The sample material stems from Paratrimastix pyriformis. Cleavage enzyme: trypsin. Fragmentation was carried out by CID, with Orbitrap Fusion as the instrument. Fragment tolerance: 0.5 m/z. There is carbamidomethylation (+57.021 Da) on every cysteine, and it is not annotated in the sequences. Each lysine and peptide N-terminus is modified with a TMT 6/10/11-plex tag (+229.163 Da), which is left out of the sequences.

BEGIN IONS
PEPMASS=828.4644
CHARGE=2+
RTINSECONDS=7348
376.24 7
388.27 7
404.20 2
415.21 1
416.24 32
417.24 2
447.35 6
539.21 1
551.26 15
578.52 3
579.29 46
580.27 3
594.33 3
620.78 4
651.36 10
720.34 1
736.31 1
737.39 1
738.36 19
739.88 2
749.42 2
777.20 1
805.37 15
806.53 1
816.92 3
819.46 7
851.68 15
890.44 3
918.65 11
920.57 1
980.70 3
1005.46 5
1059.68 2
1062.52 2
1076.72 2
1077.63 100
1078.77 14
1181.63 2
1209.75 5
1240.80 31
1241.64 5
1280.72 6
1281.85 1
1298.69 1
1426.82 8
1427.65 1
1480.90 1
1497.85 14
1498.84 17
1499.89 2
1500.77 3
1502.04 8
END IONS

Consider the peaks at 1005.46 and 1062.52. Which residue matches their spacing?
Spacing 57.06 -> glycine (G), residue mass 57.02.

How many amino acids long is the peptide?
Its length is 10 residues.

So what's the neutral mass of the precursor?
The value is 1654.914 Da, the product of (m/z − 1.00728) and 2.

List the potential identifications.
1. WYPEISGFAK	99%

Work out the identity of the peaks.
376.24  y1
388.27  a1
416.24  b1
417.24  b1 13C
447.35  y2
551.26  a2
579.29  b2
580.27  b2 13C
594.33  y3
620.78  y9++
651.36  y4
738.36  y5
805.37  b4
806.53  b4 13C
819.46  precursor-H2O++
851.68  y6
890.44  a5
918.65  b5
980.70  y7
1005.46  b6
1059.68  y8-H2O
1062.52  b7
1077.63  y8
1078.77  y8 13C
1209.75  b8
1240.80  y9
1241.64  y9 13C
1280.72  b9
1281.85  b9 13C

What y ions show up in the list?
y1, y2, y3, y4, y5, y6, y7, y8 and y9.

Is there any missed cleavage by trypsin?
Missed sites: 0.

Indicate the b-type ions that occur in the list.
b1, b2, b4, b5, b6, b7, b8 and b9.